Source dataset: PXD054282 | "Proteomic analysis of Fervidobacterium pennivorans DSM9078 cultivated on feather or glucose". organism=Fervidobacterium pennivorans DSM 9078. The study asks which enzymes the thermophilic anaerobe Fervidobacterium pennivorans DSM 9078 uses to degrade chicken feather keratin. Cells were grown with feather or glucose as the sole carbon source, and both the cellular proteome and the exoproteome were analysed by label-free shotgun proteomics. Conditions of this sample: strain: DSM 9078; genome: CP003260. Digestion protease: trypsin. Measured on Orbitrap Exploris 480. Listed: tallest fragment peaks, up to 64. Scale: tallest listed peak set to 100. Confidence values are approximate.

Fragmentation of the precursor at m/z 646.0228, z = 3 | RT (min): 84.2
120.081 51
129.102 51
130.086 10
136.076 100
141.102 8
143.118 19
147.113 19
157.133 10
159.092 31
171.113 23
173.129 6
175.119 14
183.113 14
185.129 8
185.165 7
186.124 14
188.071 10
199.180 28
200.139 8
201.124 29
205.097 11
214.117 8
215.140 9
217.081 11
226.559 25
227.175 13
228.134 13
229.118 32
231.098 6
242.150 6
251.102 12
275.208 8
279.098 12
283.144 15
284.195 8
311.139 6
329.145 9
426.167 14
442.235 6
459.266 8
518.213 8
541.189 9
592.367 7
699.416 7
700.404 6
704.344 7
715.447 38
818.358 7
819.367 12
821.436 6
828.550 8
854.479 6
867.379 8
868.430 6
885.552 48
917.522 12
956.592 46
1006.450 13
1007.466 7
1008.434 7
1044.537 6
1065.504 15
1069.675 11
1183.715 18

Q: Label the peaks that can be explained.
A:
y1 +K 147.113
y2 +K 275.208
y7 715.447
y9 +GI 885.552
y10 +A 956.592
y11 +L 1069.675
y12 +N 1183.715
y12++ 592.367
y14++ +DV 699.416
y16++ +YF 854.479
b2 +ID 229.118
y1-H2O 129.102
y1-NH3 130.086
a2 201.124
internal GI-CO 143.118
internal LA-CO 157.133
internal GI 171.113
internal LA 185.129
internal NL-CO 200.139
internal NL 228.134
internal QL 242.150
internal DY-CO 251.102
internal DY 279.098
internal YF-CO 283.144
internal YF 311.139
internal DVN 329.145
internal DYF 426.167
imm F 120.081
imm Y 136.076

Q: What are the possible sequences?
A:
1) IDYFDVNLAGIGAAQLKK (confidence 99%)

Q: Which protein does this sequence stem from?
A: Transcriptional regulator, contains C-terminal CBS domains (Ferpe_0932, H9UC00), residues 179 to 196.